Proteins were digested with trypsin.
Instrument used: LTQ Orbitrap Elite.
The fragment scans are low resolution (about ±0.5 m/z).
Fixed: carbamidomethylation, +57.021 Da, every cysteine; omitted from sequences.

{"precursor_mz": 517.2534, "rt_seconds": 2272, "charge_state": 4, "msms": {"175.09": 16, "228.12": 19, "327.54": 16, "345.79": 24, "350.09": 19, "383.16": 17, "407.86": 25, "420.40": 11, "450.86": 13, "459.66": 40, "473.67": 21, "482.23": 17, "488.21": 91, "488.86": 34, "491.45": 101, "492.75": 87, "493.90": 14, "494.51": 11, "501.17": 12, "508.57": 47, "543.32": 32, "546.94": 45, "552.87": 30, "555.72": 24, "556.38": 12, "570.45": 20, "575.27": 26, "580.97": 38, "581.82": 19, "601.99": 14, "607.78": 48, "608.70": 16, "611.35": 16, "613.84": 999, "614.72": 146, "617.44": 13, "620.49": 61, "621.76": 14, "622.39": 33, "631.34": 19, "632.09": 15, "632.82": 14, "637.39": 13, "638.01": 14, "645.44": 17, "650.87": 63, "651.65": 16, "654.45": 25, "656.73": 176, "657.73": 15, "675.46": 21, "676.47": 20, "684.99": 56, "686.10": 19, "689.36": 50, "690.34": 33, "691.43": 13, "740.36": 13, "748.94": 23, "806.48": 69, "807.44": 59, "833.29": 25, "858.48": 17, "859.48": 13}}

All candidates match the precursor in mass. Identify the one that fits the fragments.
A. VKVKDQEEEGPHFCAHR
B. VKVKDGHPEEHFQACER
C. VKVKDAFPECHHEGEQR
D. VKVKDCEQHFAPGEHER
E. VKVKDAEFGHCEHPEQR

Candidate A. Matches (b and y ions) = 21 for A, 12 for B, 11 for C, 12 for D and 15 for E.

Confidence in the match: 99%
Ions assigned: y5(2+) (345.79), y8(2+) (491.45), y9(2+) (555.72), y15(3+) (613.84), y16(3+) (656.73), y11(2+) (684.99), y12(2+) (748.94), y13(2+) (806.48)